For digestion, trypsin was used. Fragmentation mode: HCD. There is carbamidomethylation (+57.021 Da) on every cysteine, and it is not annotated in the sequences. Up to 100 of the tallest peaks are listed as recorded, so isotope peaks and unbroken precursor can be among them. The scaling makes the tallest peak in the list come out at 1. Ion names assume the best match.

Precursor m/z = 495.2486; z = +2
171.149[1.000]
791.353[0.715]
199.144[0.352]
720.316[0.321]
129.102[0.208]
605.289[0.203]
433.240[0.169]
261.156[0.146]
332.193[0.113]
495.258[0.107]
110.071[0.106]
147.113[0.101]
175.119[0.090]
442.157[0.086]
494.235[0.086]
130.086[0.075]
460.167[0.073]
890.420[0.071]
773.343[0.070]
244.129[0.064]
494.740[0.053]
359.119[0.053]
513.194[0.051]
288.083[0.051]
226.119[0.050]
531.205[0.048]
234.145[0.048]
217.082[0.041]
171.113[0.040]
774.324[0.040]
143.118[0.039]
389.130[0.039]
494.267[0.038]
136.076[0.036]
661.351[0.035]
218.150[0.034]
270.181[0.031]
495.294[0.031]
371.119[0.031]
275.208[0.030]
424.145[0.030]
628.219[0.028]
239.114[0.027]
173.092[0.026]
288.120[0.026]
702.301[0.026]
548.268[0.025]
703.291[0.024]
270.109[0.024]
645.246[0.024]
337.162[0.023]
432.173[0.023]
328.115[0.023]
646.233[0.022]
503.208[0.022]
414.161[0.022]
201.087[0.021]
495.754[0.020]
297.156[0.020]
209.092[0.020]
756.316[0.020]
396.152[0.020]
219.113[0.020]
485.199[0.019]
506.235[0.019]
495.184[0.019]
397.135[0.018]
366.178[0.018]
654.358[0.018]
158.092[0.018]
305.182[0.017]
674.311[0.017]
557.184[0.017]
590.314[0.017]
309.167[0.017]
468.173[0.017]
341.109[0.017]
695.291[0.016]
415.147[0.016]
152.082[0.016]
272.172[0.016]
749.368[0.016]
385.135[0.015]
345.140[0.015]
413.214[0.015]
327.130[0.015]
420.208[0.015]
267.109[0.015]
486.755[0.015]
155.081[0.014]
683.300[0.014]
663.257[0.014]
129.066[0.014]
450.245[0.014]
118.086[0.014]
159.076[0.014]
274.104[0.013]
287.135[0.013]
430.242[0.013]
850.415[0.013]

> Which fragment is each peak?
y1-H2O at 129.102; y1-NH3 at 130.086; int. VA-CO at 143.118; y1 at 147.113; int. TA-H2O at 155.081; int. VA at 171.113; a2 at 171.149; int. TA at 173.092; b2 at 199.144; int. DT at 217.082; y2-NH3 at 244.129; y2 at 261.156; int. DTA-H2O at 270.109; b3 at 270.181; int. GDT at 274.104; int. TAN at 287.135; int. N[+0.9840]GD at 288.083; int. DTA at 288.120; y3 at 332.193; int. GDTA at 345.140; int. AN[+0.9840]GD at 359.119; int. N[+0.9840]GDT at 389.130; y4 at 433.240; y5 at 548.268; y6 at 605.289; y7-H2O at 702.301; y7-NH3 at 703.291; y7 at 720.316; y8-H2O at 773.343; y8-NH3 at 774.324; y8 at 791.353; y9 at 890.420

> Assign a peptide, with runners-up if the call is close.
1. VVAN[+0.9840]GDTANK (99%)

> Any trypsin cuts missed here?
Zero.

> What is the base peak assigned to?
m/z 171.149 corresponds to a2, i.e. the first 2 residues (VV), charge 1+, minus CO.

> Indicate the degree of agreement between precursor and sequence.
The calculated m/z equals 495.2485; accordingly, the error equals +0.1 ppm.